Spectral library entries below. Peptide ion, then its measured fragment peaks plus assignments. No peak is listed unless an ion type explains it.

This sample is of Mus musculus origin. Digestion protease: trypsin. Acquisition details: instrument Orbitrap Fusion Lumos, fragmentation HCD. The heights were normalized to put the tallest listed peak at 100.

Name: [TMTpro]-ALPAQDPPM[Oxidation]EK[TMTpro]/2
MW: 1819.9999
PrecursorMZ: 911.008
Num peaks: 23
305.21 9 cleaved tag
348.26 11 a1
376.25 62 b1
412.18 7 PAQD internal
429.26 3 y5-CH4SO 2+
451.32 14 y1
461.25 6 y5 2+
461.34 12 a2
489.34 61 b2
580.36 6 y2
629.43 3 a4
657.43 5 b4
663.40 5 y3-CH4SO
760.45 13 y4-CH4SO
785.48 6 b5
824.45 8 y4
857.51 100 y5-CH4SO
872.52 3 a6
879.01 12 precursor-CH4SO 2+
900.51 36 b6
921.50 39 y5
972.54 3 y6-CH4SO
1268.68 10 y9-CH4SO
Confidence in the match: 0.99

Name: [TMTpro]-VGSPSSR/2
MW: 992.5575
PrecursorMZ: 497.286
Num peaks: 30
112.09 13 imm R-NH3
157.11 4 y1-H2O
158.09 27 y1-NH3
175.12 93 y1
245.12 29 y2-NH3
254.11 8 SPS-H2O internal
262.15 14 y2
272.12 5 SPS internal
305.21 22 cleaved tag
332.16 4 y3-NH3
349.18 3 y3
376.29 23 a1
404.28 42 b1
429.21 64 y4-NH3
446.24 31 y4
461.30 26 b2
488.28 39 precursor-H2O 2+
515.26 4 y5-H2O
516.24 6 y5-NH3
520.34 15 a3
530.33 18 b3-H2O
533.27 11 y5
548.34 100 b3
572.28 5 y6-H2O
573.26 10 y6-NH3
590.29 52 y6
704.43 9 a5
714.41 14 b5-H2O
732.42 28 b5
801.44 6 b6-H2O
Confidence in the match: 0.99

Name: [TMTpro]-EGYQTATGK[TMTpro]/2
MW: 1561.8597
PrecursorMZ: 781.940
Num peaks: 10
305.21 36 cleaved tag
434.26 83 b1
451.32 51 y1
491.28 38 b2
508.34 67 y2
609.39 100 y3
654.34 60 b3
680.43 47 y4
883.45 45 b5
954.49 56 b6
Confidence in the match: 0.99

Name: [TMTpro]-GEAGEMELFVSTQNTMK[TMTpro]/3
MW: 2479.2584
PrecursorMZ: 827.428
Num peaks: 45
101.07 2 imm Q
102.06 6 imm E
104.05 19 imm M
120.08 27 imm F
187.07 3 GE internal
216.10 3 NT internal
219.15 6 FV-CO internal
230.11 3 TQ internal
233.16 3 LF-CO internal
247.14 3 FV internal
261.09 19 EM internal
261.16 4 LF internal
305.21 9 cleaved tag
344.16 2 TQN internal
374.17 7 MEL internal
445.21 3 TQNT internal
451.32 53 y1
491.28 9 b2
504.78 2 y6-H2O 2+
562.32 13 b3
582.36 30 y2
619.34 8 b4
683.41 18 y3
720.39 6 a5
730.37 3 b5-H2O
748.38 100 b5
779.44 5 y4-H2O
780.43 8 y4-NH3
797.45 26 y4
851.43 2 a6
861.41 2 b6-H2O
879.42 27 b6
908.49 6 y5-NH3
925.51 5 y5
980.47 6 a7
1008.46 80 b7
1026.56 5 y6
1093.55 4 a8
1095.58 3 y7-H2O
1113.59 11 y7
1121.55 37 b8
1212.66 4 y8
1240.62 4 a9
1268.62 13 b9
1367.68 5 b10
Confidence in the match: 0.99

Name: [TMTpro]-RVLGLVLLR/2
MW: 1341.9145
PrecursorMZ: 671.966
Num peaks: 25
158.09 2 y1-NH3
175.12 24 y1
271.18 2 y2-NH3
288.20 1 y2
305.21 2 cleaved tag
384.26 1 y3-NH3
422.29 1 b5 2+
461.32 3 b1
471.83 5 b6 2+
528.37 11 b7 2+
560.38 1 b2
584.91 6 b8 2+
662.96 4 precursor-H2O 2+
663.45 100 precursor-NH3 2+
713.46 2 b4-NH3
783.54 3 y7
826.55 3 b5-NH3
843.57 1 b5
882.61 6 y8
914.65 2 a6
925.62 2 b6-NH3
942.65 4 b6
1027.73 3 a7
1038.70 2 b7-NH3
1055.73 7 b7
Confidence in the match: 0.95